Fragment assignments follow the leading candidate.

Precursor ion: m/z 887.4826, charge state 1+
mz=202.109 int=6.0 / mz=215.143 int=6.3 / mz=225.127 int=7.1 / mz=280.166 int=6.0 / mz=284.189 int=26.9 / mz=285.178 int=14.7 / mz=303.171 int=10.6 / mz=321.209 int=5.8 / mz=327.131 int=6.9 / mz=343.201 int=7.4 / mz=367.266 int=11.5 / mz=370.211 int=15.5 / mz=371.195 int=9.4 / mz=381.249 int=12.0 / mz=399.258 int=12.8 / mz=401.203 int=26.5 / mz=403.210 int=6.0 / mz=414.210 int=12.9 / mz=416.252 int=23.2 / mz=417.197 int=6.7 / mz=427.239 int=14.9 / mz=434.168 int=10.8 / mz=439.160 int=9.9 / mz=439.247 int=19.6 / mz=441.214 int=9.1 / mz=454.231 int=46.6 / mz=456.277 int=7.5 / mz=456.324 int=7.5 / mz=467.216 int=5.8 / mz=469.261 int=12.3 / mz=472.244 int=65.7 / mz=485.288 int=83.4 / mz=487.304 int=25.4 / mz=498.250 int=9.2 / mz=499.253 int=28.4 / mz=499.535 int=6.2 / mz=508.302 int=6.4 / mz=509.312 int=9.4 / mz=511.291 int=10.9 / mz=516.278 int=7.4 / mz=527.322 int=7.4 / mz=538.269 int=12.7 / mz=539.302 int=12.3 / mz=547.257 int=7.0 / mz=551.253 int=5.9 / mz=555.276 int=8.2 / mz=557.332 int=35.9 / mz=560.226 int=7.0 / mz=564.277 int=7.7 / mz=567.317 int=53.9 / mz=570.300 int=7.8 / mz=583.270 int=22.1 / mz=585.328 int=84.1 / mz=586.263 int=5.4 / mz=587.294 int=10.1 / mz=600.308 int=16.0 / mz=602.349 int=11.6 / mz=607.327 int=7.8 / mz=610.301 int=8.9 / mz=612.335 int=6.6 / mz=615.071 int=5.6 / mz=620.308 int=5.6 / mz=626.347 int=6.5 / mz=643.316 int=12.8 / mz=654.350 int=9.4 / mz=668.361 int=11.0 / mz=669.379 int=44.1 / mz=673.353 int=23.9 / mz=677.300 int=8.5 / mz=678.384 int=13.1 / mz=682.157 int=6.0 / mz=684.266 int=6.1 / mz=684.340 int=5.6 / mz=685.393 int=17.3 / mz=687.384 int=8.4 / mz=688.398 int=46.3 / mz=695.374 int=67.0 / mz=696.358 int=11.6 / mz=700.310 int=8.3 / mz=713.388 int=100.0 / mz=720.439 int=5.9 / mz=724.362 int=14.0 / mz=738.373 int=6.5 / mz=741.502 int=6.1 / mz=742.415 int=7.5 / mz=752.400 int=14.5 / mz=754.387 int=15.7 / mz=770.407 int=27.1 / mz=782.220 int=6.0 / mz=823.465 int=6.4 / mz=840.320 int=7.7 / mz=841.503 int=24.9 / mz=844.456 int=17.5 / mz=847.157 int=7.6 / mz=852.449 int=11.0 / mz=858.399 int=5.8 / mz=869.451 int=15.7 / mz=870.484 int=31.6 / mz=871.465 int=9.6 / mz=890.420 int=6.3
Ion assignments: {"b2": 215.143, "y3": 303.171, "internal ALQG": 370.211, "internal LGEA": 371.195, "b4": 401.203, "y4": 416.252, "b5-H2O": 454.231, "b5": 472.244, "a6": 557.332, "b6-H2O": 567.317, "b6": 585.328, "y7": 673.353, "a7": 685.393, "b7-H2O": 695.374, "b7-NH3": 696.358, "b7": 713.388, "a8": 742.415, "b8-H2O": 752.400, "b8": 770.407, "precursor-NH3": 870.484}
Proposed sequence: TLGEALQGV
Confidence: 99%
Theoretical neutral mass: 886.4760 Da | Intensity explained: 42% | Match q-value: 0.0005 | Source protein: Transmembrane 9 superfamily member 3 (TM9SF3, Q9HD45) | Precursor neutral mass: 886.475 Da | Order not fixed by the main ion series: T1-L2, G3-E4

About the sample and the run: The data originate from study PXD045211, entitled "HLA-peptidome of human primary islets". The sample analysed here came from Homo sapiens. Sample details: material: pancreatic islets; clinical group: non-diabetic donor; treatment: none (untreated); extract: HLA class I-bound peptides (W6/32 immunoprecipitation). Digestion enzyme: none used. Instrument for these spectra: timsTOF SCP.